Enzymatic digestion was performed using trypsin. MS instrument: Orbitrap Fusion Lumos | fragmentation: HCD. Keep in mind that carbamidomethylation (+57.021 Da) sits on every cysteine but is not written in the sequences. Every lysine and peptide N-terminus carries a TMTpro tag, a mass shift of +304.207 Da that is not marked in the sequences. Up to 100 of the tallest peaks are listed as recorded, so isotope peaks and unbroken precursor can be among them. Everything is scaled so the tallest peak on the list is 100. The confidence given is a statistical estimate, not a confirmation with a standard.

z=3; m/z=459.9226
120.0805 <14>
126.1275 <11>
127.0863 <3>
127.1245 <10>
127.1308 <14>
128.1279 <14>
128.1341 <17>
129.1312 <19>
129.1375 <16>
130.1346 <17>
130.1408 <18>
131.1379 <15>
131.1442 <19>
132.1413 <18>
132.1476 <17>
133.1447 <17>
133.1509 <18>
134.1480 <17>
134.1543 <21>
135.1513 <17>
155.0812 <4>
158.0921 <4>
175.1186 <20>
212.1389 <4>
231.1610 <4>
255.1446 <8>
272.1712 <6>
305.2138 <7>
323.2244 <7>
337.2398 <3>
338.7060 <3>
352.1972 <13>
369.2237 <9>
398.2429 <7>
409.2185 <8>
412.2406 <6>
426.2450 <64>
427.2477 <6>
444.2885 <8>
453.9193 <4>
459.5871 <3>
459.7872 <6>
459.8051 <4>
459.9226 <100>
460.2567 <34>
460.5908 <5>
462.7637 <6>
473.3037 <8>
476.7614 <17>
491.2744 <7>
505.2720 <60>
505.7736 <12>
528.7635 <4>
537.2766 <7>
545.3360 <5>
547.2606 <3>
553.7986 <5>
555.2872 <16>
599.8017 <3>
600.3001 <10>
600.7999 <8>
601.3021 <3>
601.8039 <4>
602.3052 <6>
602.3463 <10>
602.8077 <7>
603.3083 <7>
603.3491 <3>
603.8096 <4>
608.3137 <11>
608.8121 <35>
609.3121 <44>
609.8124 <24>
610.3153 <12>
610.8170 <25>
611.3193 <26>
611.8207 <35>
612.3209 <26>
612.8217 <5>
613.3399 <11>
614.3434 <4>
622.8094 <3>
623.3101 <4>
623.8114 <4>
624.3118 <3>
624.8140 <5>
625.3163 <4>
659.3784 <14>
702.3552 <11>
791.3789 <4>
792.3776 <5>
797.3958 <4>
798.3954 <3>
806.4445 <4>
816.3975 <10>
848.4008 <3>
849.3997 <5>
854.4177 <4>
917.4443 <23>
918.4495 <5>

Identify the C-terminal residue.
R, arginine.

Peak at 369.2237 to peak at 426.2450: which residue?
Between the peaks lies a gap of 57.0213, matching glycine (G), for which the residue mass is 57.0215.

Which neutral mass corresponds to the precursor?
1376.746 Da, i.e. (m/z − 1.00728) × 3.

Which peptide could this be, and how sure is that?
RTNFEGPPR (99%)

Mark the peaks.
precursor+++ 459.92
y4 426.25
b6++ 505.27
precursor+++ isotope 460.26
y8 917.44
reporter ion 134.15
y1 175.12
reporter ion 131.14
reporter ion 129.13
reporter ion 132.14
reporter ion 133.15
reporter ion 130.14
reporter ion 132.15
reporter ion 134.15
reporter ion 128.13
reporter ion 130.13
reporter ion 133.14
b5++ 476.76
reporter ion 135.15
y5 555.29
reporter ion 129.14
reporter ion 131.14
b3-NH3 659.38
reporter ion 128.13
reporter ion 127.13
immonium F 120.08
y3-NH3 352.20
b6++ isotope 505.77
reporter ion 126.13
y6 702.36
y7 816.40
reporter ion 127.12
y3 369.22
y2-NH3 255.14
y4-NH3 409.22
intact tag 305.21
y5-H2O 537.28
y4 isotope 427.25
b4++ 412.24
y2 272.17
y8 isotope 918.45
precursor+++ 2nd isotope 460.59
b7++ 553.80
b2-NH3 545.34
int GP 155.08
precursor-H2O+++ 453.92
b4-NH3 806.44
b1++ 231.16
y1-NH3 158.09
int GP-CO 127.09
b3++ 338.71

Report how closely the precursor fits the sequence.
The calculated m/z comes out at 459.9235, for an error of -1.9 ppm.

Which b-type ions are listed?
b1, b3, b4, b5, b6 and b7.

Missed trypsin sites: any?
Missed cleavage count: 1; located after R1.

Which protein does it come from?
Fibronectin type III and SPRY domain-containing protein 1 (FSD1, Q9BTV5), residues 204 to 212.